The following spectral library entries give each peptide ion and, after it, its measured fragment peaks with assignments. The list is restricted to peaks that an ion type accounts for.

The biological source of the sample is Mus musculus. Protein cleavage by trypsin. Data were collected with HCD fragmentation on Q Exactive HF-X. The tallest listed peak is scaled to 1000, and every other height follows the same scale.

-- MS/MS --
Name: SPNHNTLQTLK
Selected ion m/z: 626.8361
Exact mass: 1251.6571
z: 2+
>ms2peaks
87.056|51 (imm. N)
101.072|66 (imm. Q)
110.072|464 (imm. H)
129.102|1000 (y(1)-H2O)
130.087|174 (y(1)-NH3)
147.113|297 (y(1))
157.097|163 (a(2))
185.092|98 (b(2))
260.196|139 (y(2))
281.125|59 (b(3)-H2O)
361.244|134 (y(3))
408.197|78 (a(4))
436.196|48 (b(4))
472.275|38 (y(4)-NH3)
477.772|203 (y(8)++)
488.234|72 (b(9)-H2O++)
489.304|59 (y(4))
526.281|57 (y(9)-NH3++)
534.794|111 (y(9)++)
550.240|45 (b(5))
574.309|62 (y(10)-H2O++)
583.320|121 (y(10)++)
618.328|167 (prec-NH3++)
703.435|62 (y(6))
764.368|81 (b(7))
817.476|165 (y(7))
892.420|65 (b(8))
954.537|104 (y(8))
975.459|50 (b(9)-H2O)
993.472|41 (b(9))
1068.573|64 (y(9))
Reliability: 0.99

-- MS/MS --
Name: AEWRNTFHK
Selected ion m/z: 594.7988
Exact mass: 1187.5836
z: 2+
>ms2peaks
84.045|27 (imm. E-H2O)
84.081|331 (imm. K-NH3)
101.108|37 (imm. K)
102.055|27 (imm. E)
110.072|1000 (imm. H)
120.081|109 (imm. F)
129.102|424 (y(1)-H2O)
130.086|225 (y(1)-NH3)
147.113|322 (y(1))
159.092|87 (imm. W)
173.092|108 (a(2))
201.087|69 (b(2))
257.141|17 (internal-FH-CO)
266.161|226 (y(2)-H2O)
284.172|280 (y(2))
285.137|31 (internal-FH)
379.682|28 (b(6)++)
431.239|23 (y(3))
485.754|76 (y(7)-H2O++)
486.250|64 (y(7)-NH3++)
494.759|236 (y(7)++)
521.747|126 (b(8)++)
543.271|36 (b(4))
559.277|21 (y(8)++)
585.794|262 (prec-H2O++)
646.328|32 (y(5))
657.313|25 (b(5))
730.363|28 (a(6))
758.359|112 (b(6))
877.431|175 (a(7))
905.426|410 (b(7))
1014.489|44 (a(8))
1042.485|111 (b(8))
Reliability: 0.99

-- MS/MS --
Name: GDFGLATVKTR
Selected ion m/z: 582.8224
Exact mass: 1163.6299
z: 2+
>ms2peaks
84.081|206 (imm. K-NH3)
86.097|352 (imm. L/I)
112.088|25 (imm. R-NH3)
120.081|1000 (imm. F)
143.118|93 (internal-GL-CO)
145.060|39 (a(2))
157.134|57 (internal-LA-CO)
171.113|67 (internal-GL)
173.056|55 (b(2))
173.129|39 (internal-TV-CO)
175.119|148 (y(1))
185.128|57 (internal-LA)
201.123|44 (internal-TV)
205.097|109 (internal-FG)
242.151|28 (internal-GLA)
276.167|107 (y(2))
302.116|30 (b(3)-H2O)
302.694|31 (y(5)++)
318.182|80 (internal-FGL)
320.124|115 (b(3))
338.211|114 (y(6)++)
349.151|62 (a(4))
359.135|69 (b(4)-H2O)
377.145|280 (b(4))
385.751|29 (y(7)-H2O++)
389.219|28 (internal-FGLA)
394.753|106 (y(7)++)
404.261|176 (y(3))
414.260|37 (y(8)-H2O++)
423.263|255 (y(8)++)
462.234|141 (a(5))
487.796|47 (y(9)-H2O++)
490.229|84 (b(5))
496.798|308 (y(9)++)
503.330|166 (y(4))
554.315|51 (y(10)++)
573.816|66 (prec-H2O++)
604.377|505 (y(5))
657.406|51 (y(6)-H2O)
675.415|966 (y(6))
788.499|203 (y(7))
845.521|374 (y(8))
992.596|49 (y(9))
Reliability: 0.99

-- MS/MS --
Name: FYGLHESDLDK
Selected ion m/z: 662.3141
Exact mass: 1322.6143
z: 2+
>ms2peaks
102.055|67 (imm. E)
110.072|316 (imm. H)
120.081|1000 (imm. F)
129.102|674 (y(1)-H2O)
130.086|303 (y(1)-NH3)
136.076|600 (imm. Y)
147.113|557 (y(1))
244.130|81 (y(2)-H2O)
251.150|45 (internal-LH)
262.139|282 (y(2))
267.109|80 (internal-HE)
283.144|658 (a(2))
308.170|81 (internal-GLH)
311.139|224 (b(2))
368.160|481 (b(3))
375.224|212 (y(3))
422.196|259 (y(7)++)
437.213|74 (internal-GLHE)
469.165|107 (internal-HESD)
478.737|57 (y(8)++)
490.246|54 (y(4))
507.247|298 (y(9)++)
577.281|181 (y(5))
588.781|285 (y(10)++)
590.305|50 (a(5))
618.303|79 (b(5))
653.309|44 (prec-H2O++)
688.310|45 (y(6)-H2O)
706.326|213 (y(6))
719.350|55 (a(6))
747.341|76 (b(6))
825.379|49 (y(7)-H2O)
843.383|396 (y(7))
949.407|122 (b(8))
1013.488|390 (y(9))
1062.482|42 (b(9))
1177.516|64 (b(10))
Reliability: 0.99